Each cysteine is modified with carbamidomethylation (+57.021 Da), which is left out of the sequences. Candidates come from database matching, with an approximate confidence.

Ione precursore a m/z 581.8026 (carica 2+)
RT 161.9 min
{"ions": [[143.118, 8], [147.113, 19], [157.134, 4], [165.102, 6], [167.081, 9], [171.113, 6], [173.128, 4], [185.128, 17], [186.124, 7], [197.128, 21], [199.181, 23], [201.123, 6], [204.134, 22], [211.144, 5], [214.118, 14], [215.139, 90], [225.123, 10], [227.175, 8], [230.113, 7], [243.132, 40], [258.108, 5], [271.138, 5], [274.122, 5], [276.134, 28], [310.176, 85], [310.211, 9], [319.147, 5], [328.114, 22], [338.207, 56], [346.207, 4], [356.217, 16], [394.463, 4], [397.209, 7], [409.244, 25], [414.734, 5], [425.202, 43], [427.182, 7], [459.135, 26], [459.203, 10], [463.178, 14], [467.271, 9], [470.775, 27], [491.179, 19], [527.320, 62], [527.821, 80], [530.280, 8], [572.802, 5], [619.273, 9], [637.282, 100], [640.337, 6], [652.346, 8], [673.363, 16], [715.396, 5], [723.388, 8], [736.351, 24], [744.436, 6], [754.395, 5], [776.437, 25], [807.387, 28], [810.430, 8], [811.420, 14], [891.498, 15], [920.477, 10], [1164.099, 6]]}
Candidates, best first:
1. ELLAVPDN[Deamidated]YK [99%]
Elemental formula: C53H83N11O18 | Calculated monoisotopic mass: 1161.5918 Da | Explained intensity: 58% | Cleavages seen: 7 of 9 | Organism: Homo sapiens | Neutral mass: 1161.591 Da
Peak identities: {"y1": 147.11, "y2": 310.18, "y3": 425.20, "y5": 637.28, "y5++": 319.15, "y6": 736.35, "y7": 807.39, "y8": 920.48, "b2": 243.13, "b3": 356.22, "y5-H2O": 619.27, "b2-H2O": 225.12, "b3-H2O": 338.21, "b4-H2O": 409.24, "a2": 215.14, "precursor-H2O++": 572.80, "int(AV-CO)": 143.12, "int(LA-CO)": 157.13, "int(AV)": 171.11, "int(LA)": 185.13, "int(VP)": 197.13, "int(LL-CO)": 199.18, "int(LL)": 227.18, "int(PDN[Deamidated])": 328.11, "int(VPDN[Deamidated])": 427.18, "int(PDN[Deamidated]Y)": 491.18}

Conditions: Sampled organism(s): Homo sapiens. Sample conditions: strain: U2OS; material: whole cell lysate; method: SILAC (light vs heavy arginine), Q Exactive Top10 DDA. Proteolytic enzyme: trypsin. Acquired with HCD fragmentation.